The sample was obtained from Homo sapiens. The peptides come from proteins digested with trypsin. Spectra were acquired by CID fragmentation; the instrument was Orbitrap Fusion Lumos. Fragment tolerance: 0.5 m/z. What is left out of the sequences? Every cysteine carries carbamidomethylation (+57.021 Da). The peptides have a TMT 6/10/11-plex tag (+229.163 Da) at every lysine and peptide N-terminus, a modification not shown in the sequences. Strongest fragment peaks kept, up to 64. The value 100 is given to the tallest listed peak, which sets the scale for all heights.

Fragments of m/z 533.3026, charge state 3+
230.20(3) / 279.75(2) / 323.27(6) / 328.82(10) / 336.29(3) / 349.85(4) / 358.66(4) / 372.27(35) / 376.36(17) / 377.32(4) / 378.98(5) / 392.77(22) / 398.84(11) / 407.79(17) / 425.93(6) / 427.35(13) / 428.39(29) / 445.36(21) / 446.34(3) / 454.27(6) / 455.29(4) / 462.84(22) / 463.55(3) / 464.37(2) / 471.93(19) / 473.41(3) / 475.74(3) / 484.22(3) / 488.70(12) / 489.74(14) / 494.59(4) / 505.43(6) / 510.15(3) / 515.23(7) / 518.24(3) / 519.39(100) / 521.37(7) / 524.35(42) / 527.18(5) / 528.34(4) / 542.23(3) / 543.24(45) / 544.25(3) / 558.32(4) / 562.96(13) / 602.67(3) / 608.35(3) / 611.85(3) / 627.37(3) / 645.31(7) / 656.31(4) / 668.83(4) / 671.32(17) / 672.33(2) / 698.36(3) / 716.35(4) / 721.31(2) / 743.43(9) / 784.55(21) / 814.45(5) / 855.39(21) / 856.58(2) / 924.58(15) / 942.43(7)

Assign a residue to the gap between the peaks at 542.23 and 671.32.
Observed 129.09, residue mass 129.04, matched to glutamate (E).

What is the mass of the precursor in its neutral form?
1596.886 Da, calculated as (m/z − 1.00728) × 3.

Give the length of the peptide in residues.
Peptide length = 10 residues.

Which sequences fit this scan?
IAQEIASLS[+79.9663]K
Est. probability: 90%

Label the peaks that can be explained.
328.82 is y3^2+; 358.66 is y5-H3PO4^2+; 372.27 is y4^2+; 376.36 is y1; 377.32 is y1 isotope; 392.77 is b5^2+; 398.84 is y5-H2O^2+; 407.79 is y5^2+; 428.39 is b6^2+; 445.36 is y2-H3PO4; 446.34 is y2-H3PO4 isotope; 462.84 is b7-H2O^2+; 471.93 is b7^2+; 519.39 is b8-H2O^2+; 524.35 is b3-H2O; 542.23 is b3; 543.24 is y2; 544.25 is y2 isotope; 558.32 is y3-H3PO4; 562.96 is b9-H3PO4^2+; 645.31 is y4-H3PO4; 656.31 is y3; 671.32 is b4; 672.33 is b4 isotope; 716.35 is y5-H3PO4; 743.43 is y4; 784.55 is b5; 814.45 is y5; 855.39 is b6; 856.58 is b6 isotope; 924.58 is b7-H2O; 942.43 is b7

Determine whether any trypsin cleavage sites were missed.
Missed cleavages: none.